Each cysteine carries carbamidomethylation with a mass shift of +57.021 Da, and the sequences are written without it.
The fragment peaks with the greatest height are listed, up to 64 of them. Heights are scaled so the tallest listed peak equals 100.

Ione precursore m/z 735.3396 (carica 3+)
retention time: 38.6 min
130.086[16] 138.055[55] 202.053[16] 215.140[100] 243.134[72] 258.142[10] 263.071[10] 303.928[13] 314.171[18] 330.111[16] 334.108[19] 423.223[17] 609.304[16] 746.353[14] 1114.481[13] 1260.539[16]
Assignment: IEAM[+15.9949]DPATVEQQEHWFEK
ID confidence: 90%
PTMs: oxidation on M4 | Molecular formula: C97H142N24O33S | Calculated monoisotopic mass: 2202.9892 Da | Mass error: +3.5 ppm | Matched intensity: 66% | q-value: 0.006 | Protein match: OTU domain-containing protein 5 (OTUD5, Q96G74) | Neutral mass: 2202.997 Da | Order not fixed by the main ion series: I1-E2, M4-H14, F16-K18
Annotated peaks:
130.086[16](y1-NH3) 138.055[55](?) 202.053[16](?) 215.140[100](a2) 243.134[72](b2) 258.142[10](y2-H2O) 263.071[10](int M[+15.9949]D) 303.928[13](?) 314.171[18](b3) 330.111[16](?) 334.108[19](int AM[+15.9949]D) 423.223[17](y3) 609.304[16](y4) 746.353[14](?) 1114.481[13](?) 1260.539[16](?)

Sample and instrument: Material from Homo sapiens was analysed. Nuclear extracts of stable Flag-OTUD5 Hep3B cells; anti-Flag M2 bead immunoprecipitation; LC-MS/MS on Q Exactive HF (75 min gradient). Sample conditions: strain: Hep3B; material: nuclear extract; genotype: stable Flag-OTUD5 overexpression; treatment: bait: Flag-OTUD5; medium: DMEM with 10% FBS; extract: anti-Flag M2 immunoprecipitation. The proteins underwent trypsin digestion. Instrument used: Q Exactive HF. Fragmentation used: HCD.